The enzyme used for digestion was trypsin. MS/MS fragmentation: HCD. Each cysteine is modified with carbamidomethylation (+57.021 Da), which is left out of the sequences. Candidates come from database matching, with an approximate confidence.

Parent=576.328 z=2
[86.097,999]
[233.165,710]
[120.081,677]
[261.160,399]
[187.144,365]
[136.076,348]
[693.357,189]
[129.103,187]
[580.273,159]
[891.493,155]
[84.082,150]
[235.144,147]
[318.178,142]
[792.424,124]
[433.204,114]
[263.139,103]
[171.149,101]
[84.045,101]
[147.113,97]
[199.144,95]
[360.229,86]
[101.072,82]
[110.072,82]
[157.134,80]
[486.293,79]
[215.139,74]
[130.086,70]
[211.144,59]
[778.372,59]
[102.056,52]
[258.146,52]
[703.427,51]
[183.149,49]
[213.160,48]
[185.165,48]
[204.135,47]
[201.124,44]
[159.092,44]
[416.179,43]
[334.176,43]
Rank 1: FIVVLFDNGK
Chance of being right: 99%
Not ruled out: none close
Modifications: none
Molecular formula: C56H86N12O14
Calculated mass: 1150.6386 Da
Share of listed intensity explained: 71%
Bond coverage: 8 of 9
Neutral mass: 1150.641 Da
Ion assignments:
- imm L/I, 86.097
- a2, 233.165
- imm F, 120.081
- b2, 261.160
- y6, 693.357
- y1-H2O, 129.103
- y5, 580.273
- y8, 891.493
- imm K-NH3, 84.082
- y3, 318.178
- y7, 792.424
- y4, 433.204
- int VV-CO, 171.149
- y1, 147.113
- int VV, 199.144
- b3, 360.229
- y1-NH3, 130.086
- int IV, 213.160
- int IV-CO, 185.165
- y2, 204.135
- y4-NH3, 416.179